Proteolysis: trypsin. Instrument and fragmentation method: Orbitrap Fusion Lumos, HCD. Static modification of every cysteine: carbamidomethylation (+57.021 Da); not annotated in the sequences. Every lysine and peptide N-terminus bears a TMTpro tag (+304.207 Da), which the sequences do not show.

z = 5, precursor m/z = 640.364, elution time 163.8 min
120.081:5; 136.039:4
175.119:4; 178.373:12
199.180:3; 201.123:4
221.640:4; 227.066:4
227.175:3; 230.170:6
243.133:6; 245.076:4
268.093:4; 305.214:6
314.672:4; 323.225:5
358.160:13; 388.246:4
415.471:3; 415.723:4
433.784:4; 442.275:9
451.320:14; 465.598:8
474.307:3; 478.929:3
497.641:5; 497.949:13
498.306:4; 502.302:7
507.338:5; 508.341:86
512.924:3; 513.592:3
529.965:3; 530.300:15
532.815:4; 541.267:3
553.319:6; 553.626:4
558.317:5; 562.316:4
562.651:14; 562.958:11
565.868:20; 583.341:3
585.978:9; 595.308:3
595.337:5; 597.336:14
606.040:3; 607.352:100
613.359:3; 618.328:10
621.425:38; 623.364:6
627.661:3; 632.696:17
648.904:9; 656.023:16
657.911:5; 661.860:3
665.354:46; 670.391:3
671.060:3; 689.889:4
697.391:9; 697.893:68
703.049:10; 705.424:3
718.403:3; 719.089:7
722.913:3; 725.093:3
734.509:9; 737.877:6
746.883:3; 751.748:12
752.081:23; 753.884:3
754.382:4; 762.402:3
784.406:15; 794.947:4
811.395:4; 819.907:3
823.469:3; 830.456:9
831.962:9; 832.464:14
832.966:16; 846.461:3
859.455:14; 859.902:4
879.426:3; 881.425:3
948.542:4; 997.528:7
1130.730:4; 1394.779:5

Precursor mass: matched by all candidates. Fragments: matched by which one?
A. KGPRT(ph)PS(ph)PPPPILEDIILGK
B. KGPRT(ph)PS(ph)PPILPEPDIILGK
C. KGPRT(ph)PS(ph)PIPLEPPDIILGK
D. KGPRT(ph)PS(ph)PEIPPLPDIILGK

(A)
Number of matched b and y ions: 12 for A, 7 for B, 6 for C and 6 for D.

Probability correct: 99%
Assigned peaks:
tag ion: 305.21
internal-LED: 358.16
y1: 451.32
internal-PPPPI: 502.30
y2: 508.34
b9^3: 562.96
b5-98^2: 565.87
b10^3: 595.31
y3: 621.43
b11^3: 627.66
b12^3: 665.35
b7-98^2: 697.89
b13^3: 703.05
y4: 734.51
b7-18^2: 737.88
b7^2: 746.88
b15^3: 784.41
b9-98^2: 794.95
b12-98^2: 948.54
b12^2: 997.53
b5-98: 1130.73
b7-98: 1394.78